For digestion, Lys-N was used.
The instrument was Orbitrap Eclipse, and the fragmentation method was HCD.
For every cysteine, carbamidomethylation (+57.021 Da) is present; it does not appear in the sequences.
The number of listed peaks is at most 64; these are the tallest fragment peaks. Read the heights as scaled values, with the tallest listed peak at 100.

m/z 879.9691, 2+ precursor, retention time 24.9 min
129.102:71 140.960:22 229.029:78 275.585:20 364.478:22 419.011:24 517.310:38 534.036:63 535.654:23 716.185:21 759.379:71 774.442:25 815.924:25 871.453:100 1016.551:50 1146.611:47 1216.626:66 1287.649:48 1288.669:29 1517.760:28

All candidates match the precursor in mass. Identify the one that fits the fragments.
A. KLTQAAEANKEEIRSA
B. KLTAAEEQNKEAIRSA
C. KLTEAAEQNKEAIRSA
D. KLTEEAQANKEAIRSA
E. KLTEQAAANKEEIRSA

The answer is KLTEAAEQNKEAIRSA, option C.

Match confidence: confident, 99%
Peak identities:
517.31  y5
774.44  y7
1016.55  y9
1216.63  y11
1287.65  y12
1517.76  y14
759.38  y14^2
815.92  y15^2
871.45  b8